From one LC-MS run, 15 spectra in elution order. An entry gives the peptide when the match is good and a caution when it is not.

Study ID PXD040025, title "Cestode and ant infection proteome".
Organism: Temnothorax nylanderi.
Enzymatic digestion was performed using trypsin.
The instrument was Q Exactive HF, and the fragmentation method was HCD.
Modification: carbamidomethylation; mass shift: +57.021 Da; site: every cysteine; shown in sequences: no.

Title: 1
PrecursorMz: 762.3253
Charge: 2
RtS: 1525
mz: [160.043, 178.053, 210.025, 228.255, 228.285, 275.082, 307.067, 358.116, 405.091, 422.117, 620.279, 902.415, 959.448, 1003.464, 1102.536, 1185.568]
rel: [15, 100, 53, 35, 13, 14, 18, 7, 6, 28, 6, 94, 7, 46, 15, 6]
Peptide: CNM[+15.9949]VTPGQSCPTR - 0.90
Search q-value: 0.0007; Stretches of unproven order: C1-N2, P6-Q8, S9-R13
Annotation: 275.082 (b2); 358.116 (b3-CH4SO); 405.091 (b3-NH3); 422.117 (b3); 620.279 (y5); 902.415 (y8); 1003.464 (y9); 1102.536 (y10); 1185.568 (y11-CH4SO)

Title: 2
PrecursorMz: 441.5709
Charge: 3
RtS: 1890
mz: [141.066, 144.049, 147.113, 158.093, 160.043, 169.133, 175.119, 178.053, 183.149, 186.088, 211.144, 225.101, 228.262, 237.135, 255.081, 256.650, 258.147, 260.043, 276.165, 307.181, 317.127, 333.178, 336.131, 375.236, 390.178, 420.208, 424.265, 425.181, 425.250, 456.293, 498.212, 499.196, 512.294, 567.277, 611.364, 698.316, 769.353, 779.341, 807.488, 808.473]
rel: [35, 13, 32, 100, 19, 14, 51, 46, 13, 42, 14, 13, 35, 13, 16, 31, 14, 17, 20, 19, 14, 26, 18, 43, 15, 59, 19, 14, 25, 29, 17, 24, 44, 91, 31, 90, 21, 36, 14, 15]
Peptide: QSHYPVVHVTR - 0.99
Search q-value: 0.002; Stretches of unproven order: Q1-Y4, P5-V6
Annotation: 158.093 (y1-NH3); 175.119 (y1); 256.650 (y4 2+); 276.165 (y2); 336.131 (b3-NH3); 375.236 (y3); 498.212 (b4-H2O); 499.196 (b4-NH3); 512.294 (y4); 611.364 (y5); 807.488 (y7)
Another precursor seems to contribute: NAMFSGEK, 2+, precursor 442.20. Ions: 147.113 (y1); 186.088 (b2); 317.127 (b3); 333.178 (y3); 420.208 (y4); 567.277 (y5); 698.316 (y6); 769.353 (y7)

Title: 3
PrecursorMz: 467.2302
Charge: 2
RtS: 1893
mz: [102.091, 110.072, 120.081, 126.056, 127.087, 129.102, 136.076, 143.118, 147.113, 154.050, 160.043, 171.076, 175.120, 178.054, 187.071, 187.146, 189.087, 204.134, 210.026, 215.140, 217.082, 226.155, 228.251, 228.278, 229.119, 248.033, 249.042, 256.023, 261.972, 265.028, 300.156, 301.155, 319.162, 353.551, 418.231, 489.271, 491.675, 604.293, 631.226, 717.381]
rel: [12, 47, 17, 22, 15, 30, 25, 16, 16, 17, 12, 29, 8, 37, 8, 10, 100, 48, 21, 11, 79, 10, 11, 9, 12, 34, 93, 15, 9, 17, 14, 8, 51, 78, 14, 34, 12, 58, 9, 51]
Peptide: SEIDAVDGK - 0.99
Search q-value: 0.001; Stretches of unproven order: S1-E2
Annotation: 129.102 (y1-H2O); 147.113 (y1); 187.071 (int DA); 189.087 (a2); 204.134 (y2); 217.082 (b2); 229.119 (int ID); 300.156 (int IDA); 301.155 (y3-H2O); 319.162 (y3); 418.231 (y4); 489.271 (y5); 604.293 (y6); 717.381 (y7)

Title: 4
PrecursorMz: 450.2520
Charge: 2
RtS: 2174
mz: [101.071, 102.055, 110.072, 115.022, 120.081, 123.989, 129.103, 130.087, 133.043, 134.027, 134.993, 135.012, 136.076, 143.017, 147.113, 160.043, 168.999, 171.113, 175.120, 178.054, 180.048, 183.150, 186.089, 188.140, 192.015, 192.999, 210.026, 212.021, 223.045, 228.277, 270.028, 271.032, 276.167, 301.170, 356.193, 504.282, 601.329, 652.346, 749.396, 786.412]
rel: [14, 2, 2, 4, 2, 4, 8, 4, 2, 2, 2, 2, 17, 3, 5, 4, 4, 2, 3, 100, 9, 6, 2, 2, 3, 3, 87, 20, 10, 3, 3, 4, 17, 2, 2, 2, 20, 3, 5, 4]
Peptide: LGQPLDTR - 0.90
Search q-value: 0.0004; Stretches of unproven order: L5-D6
Annotation: 101.071 (imm(Q)); 171.113 (b2); 175.120 (y1); 276.167 (y2); 301.170 (y5 2+); 356.193 (y6-H2O 2+); 504.282 (y4); 601.329 (y5); 786.412 (y7)

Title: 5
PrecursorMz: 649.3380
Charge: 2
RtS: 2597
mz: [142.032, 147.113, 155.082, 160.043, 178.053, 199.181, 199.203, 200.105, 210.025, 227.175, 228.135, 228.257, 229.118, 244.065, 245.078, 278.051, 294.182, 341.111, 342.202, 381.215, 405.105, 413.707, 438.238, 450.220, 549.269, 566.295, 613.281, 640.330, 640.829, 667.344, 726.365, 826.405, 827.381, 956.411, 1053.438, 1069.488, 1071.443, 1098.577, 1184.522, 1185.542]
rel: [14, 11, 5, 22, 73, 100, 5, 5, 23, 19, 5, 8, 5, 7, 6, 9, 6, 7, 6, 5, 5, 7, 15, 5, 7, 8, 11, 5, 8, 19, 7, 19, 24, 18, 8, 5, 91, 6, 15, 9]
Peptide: QAATTVIYTSDK - 0.90
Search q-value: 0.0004; Stretches of unproven order: Q1-A2, A3-V6, T9-D11
Annotation: 147.113 (y1); 200.105 (b2); 450.220 (y4); 613.281 (y5); 640.330 (prec-H2O 2+); 640.829 (prec-NH3 2+); 726.365 (y6); 1098.577 (y10)

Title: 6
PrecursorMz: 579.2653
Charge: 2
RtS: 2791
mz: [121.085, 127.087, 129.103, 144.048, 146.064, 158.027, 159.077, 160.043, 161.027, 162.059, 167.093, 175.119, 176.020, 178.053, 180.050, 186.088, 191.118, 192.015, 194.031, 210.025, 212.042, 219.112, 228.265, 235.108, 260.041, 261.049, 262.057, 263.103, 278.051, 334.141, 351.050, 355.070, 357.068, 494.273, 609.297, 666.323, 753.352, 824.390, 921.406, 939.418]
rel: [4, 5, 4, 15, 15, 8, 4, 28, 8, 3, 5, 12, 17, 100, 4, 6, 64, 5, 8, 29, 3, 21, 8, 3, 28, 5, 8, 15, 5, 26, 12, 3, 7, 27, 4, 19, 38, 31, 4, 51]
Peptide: AFDASGDGYVR - 0.99
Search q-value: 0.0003; Stretches of unproven order: A1-F2, G8-V10
Annotation: 159.077 (int AS); 175.119 (y1); 191.118 (a2); 219.112 (b2); 235.108 (int FD-CO); 263.103 (int FD); 334.141 (b3); 494.273 (y4); 609.297 (y5); 666.323 (y6); 753.352 (y7); 824.390 (y8); 921.406 (y9-H2O); 939.418 (y9)

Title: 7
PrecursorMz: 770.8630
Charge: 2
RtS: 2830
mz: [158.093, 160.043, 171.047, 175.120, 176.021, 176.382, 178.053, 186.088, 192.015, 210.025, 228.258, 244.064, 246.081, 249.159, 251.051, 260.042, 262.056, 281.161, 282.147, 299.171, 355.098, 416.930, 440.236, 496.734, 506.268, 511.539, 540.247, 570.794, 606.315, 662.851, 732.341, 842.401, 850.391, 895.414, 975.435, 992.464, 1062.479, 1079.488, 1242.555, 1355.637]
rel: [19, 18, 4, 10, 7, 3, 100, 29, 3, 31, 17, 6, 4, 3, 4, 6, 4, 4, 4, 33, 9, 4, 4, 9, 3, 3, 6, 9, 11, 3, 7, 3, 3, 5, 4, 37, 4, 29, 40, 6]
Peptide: NAIYSPYYEQHR - 0.99
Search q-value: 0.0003; Stretches of unproven order: N1-A2, Y8-E9, Q10-H11
Annotation: 158.093 (a2); 175.120 (y1); 186.088 (b2); 281.161 (b3-H2O); 282.147 (b3-NH3); 299.171 (b3); 440.236 (y3); 496.734 (y7 2+); 540.247 (y8 2+); 732.341 (y5); 895.414 (y6); 975.435 (y7-NH3); 992.464 (y7); 1079.488 (y8); 1242.555 (y9); 1355.637 (y10)

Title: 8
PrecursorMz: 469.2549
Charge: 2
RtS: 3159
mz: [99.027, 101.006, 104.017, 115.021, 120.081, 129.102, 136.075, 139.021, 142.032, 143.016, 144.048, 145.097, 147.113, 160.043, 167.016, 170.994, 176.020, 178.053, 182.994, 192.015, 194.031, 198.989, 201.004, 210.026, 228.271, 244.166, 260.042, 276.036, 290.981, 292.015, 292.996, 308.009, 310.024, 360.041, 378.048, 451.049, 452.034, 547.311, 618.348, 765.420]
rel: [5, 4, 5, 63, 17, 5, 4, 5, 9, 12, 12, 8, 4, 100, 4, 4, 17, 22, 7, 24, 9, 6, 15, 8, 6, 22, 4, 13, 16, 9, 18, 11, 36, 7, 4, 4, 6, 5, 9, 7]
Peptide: ATFAELASK - 0.90
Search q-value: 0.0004; Stretches of unproven order: A1-T2, E5-S8
Annotation: 120.081 (imm(F)); 129.102 (y1-H2O); 145.097 (a2); 147.113 (y1); 547.311 (y5); 618.348 (y6); 765.420 (y7)

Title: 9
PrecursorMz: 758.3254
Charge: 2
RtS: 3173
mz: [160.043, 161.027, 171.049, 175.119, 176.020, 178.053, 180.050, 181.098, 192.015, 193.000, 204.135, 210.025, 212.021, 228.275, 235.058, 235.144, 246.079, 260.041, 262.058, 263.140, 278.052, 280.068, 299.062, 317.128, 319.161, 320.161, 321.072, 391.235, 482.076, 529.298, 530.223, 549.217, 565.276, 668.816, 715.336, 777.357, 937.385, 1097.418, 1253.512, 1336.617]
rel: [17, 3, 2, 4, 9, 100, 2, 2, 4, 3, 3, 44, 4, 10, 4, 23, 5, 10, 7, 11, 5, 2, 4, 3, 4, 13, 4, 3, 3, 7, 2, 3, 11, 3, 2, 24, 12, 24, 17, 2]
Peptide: YVGVCCPDSMTAR - 0.99
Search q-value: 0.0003; Stretches of unproven order: Y1-V2, P7-D8, S9-A12
Annotation: 175.119 (y1); 235.144 (a2); 263.140 (b2); 317.128 (int GVC); 320.161 (b3); 549.217 (y9 2+); 565.276 (y5); 777.357 (y7); 937.385 (y8); 1097.418 (y9); 1253.512 (y11)

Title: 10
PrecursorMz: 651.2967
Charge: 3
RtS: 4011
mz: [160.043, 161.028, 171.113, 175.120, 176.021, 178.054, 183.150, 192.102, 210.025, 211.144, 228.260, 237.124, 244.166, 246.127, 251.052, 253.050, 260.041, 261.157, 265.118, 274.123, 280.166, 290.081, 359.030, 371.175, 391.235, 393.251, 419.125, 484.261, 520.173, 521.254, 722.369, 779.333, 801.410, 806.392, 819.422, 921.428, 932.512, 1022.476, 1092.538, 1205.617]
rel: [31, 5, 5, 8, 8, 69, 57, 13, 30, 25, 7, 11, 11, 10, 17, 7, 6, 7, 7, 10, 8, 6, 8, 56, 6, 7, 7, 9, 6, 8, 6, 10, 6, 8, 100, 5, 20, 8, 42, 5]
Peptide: YTIQDDGHTDWVSCVR - 0.90
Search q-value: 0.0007; Stretches of unproven order: Y1-T2, I3-H8, W11-V12, S13-V15
Annotation: 175.120 (y1); 237.124 (a2); 265.118 (b2); 521.254 (y4); 779.333 (y13-NH3 2+); 806.392 (y6); 921.428 (y7); 1022.476 (y8)

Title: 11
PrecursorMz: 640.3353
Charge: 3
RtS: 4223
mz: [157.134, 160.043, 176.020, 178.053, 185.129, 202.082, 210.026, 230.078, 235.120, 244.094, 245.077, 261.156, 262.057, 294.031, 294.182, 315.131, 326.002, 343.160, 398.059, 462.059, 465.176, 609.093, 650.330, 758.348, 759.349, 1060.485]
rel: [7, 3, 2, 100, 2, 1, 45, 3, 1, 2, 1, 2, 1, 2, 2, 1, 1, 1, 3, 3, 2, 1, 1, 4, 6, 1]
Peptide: NDIAIAEHQLEEPVVNK - 0.60; or none of these - 0.40
Annotation: 202.082 (a2); 230.078 (b2); 261.156 (y2); 343.160 (b3)

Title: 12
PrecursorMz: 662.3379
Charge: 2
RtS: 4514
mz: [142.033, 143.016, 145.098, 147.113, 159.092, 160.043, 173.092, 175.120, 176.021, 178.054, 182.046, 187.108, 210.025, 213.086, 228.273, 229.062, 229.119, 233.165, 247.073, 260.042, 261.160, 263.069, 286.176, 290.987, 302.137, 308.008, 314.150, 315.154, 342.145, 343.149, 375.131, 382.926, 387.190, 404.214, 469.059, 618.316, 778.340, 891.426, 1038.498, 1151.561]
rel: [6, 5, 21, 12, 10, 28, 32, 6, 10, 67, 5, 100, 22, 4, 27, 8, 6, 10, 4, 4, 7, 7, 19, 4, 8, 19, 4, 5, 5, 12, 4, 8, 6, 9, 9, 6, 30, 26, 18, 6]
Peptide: TALFICDVQEK - 0.99
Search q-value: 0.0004; Stretches of unproven order: T1-A2, D7-V8, Q9-E10
Annotation: 145.098 (a2); 147.113 (y1); 173.092 (b2); 286.176 (b3); 375.131 (int CDV); 387.190 (y3-NH3); 404.214 (y3); 618.316 (y5); 778.340 (y6); 891.426 (y7); 1038.498 (y8); 1151.561 (y9)

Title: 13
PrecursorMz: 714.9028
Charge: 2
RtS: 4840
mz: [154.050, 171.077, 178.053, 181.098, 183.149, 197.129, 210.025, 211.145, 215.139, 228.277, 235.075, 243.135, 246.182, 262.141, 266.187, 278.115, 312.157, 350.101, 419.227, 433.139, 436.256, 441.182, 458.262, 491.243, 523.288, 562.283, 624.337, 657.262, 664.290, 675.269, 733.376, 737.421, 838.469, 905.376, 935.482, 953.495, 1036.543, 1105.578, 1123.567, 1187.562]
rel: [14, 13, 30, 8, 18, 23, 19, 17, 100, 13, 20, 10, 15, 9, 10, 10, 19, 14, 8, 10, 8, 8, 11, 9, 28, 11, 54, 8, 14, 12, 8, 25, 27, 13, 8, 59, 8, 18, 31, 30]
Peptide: IPLSTALAGEDITK - 0.60; or none of these - 0.40
Annotation: 183.149 (a2); 211.145 (b2); 458.262 (y4-H2O); 733.376 (y7); 1105.578 (y11)

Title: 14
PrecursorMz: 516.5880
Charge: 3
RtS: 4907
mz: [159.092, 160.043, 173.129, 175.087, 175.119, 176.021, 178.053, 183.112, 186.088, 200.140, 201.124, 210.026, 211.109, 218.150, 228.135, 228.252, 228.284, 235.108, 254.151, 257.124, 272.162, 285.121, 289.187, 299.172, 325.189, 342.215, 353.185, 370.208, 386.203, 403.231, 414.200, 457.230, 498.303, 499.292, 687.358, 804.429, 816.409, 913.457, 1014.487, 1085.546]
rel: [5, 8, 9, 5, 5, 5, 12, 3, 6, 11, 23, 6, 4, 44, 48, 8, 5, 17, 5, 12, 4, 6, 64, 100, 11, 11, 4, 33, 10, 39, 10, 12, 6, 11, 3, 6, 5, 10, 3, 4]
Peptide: DFTVATPEEFVHR - 0.90
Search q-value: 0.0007; Stretches of unproven order: D1-V4, E9-H12
Annotation: 175.119 (y1); 235.108 (a2); 457.230 (y7 2+); 687.358 (y5); 816.409 (y6); 913.457 (y7); 1014.487 (y8); 1085.546 (y9)

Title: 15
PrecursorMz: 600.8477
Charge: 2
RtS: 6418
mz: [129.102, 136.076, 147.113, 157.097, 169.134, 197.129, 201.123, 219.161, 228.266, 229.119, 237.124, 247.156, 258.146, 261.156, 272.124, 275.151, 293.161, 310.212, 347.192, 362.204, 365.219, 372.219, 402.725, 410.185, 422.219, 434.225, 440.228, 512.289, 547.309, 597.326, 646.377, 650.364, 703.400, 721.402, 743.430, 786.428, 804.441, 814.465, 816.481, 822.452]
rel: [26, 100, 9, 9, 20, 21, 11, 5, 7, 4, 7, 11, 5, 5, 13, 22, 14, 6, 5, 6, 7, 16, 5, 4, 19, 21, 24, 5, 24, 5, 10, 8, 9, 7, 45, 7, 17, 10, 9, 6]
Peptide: GVDIIDILTNK - 0.99
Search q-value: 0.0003; Stretches of unproven order: G1-V2, D6-L8
Annotation: 129.102 (a2); 147.113 (y1); 157.097 (b2); 261.156 (y2); 272.124 (b3); 362.204 (y3); 703.400 (y6); 816.481 (y7)